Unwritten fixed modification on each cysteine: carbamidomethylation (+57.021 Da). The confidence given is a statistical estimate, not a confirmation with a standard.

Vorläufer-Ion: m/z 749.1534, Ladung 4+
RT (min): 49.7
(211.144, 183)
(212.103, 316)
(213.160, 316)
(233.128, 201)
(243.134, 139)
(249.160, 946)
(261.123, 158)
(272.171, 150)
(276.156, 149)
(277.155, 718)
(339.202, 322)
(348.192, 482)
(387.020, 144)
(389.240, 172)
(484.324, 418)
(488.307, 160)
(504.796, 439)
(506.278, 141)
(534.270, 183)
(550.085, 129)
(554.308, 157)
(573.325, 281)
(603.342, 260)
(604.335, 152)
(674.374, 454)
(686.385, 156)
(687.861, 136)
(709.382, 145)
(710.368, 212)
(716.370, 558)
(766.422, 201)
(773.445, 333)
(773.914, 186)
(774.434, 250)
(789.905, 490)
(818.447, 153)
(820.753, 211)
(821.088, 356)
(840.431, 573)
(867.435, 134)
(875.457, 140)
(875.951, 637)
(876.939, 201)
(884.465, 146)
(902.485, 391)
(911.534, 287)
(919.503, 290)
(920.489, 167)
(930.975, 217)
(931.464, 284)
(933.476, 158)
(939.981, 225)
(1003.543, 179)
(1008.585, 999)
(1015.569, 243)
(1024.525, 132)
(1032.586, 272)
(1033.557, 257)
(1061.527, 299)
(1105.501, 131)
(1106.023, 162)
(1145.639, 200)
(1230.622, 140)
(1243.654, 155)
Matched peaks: 213.160 b2 | 276.156 y2 | 389.240 y3 | 488.307 y4 | 603.342 y5 | 674.374 y6 | 686.385 y12++ | 766.422 b7-NH3 | 773.445 y7 | 867.435 b15-NH3++ | 875.457 y15++ | 875.951 b15++ | 884.465 y8-H2O | 902.485 y8 | 930.975 y16-NH3++ | 933.476 b16++ | 1003.543 b9 | 1015.569 y9 | 1024.525 y18++ | 1243.654 y11
Putative peptide: LVEEAKLYGIQAFCKDLLEVADVLEK [99%]
PTMs: only the fixed ones
Monoisotopic mass: 2992.5831 Da
Precursor error: +0.5 ppm
Bond coverage: 15 of 25
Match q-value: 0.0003
From protein: GrpE protein homolog 1, mitochondrial (GRPEL1, Q9HAV7)
Protein's organism: Homo sapiens
Neutral mass: 2992.584 Da
Order not fixed by the main ion series: L1-V2, E3-Y8, I10-Q11, A12-C14, E25-K26

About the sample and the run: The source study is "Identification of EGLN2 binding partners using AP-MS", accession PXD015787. The sample was prepared from Homo sapiens. Recorded for this sample: material: cell lysate GST pull-down; extract: GST affinity purification, tryptic peptides. Peptides were produced with trypsin as the protease. Which instrument and fragmentation? Q Exactive and HCD.